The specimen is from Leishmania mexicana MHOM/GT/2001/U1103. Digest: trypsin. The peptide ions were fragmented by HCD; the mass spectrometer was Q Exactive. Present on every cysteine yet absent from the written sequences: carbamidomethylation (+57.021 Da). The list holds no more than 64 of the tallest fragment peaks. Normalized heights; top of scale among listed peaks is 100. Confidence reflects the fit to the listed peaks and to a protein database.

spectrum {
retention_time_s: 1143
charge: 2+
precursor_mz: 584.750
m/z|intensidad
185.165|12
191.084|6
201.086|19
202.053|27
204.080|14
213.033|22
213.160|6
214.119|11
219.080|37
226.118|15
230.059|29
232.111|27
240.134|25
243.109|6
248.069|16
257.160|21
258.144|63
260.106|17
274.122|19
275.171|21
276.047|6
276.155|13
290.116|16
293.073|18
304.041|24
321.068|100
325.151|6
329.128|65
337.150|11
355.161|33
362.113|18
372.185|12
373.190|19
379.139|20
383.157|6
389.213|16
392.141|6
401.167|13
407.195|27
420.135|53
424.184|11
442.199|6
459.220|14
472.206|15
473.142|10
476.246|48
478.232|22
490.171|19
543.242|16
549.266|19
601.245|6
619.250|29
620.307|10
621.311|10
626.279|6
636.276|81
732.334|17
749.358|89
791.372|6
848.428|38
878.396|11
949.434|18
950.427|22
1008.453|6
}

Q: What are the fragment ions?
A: 275.171 y2+ +QK, 389.213 y3+ +N, 476.246 y4+ +S, 636.276 y5+ +C, 749.358 y6+ +I, 848.428 y7+ +V, 1008.453 y8+ +C, 321.068 b2+ +CC, 420.135 b3+ +V, 257.160 y2-H2O+, 258.144 y2-NH3+, 372.185 y3-NH3+, 459.220 y4-NH3+, 619.250 y5-NH3+, 732.334 y6-NH3+, 293.073 a2+, 392.141 a3+, 185.165 VI-CO internal, 213.160 VI internal, 230.059 CS-H2O internal, 232.111 CV-CO internal, 243.109 NQ internal, 248.069 CS internal, 260.106 CV internal, 274.122 IC internal, 362.113 CSN internal, 373.190 CVI internal, 490.171 CSNQ internal

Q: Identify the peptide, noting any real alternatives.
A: CCVICSNQK, 0.99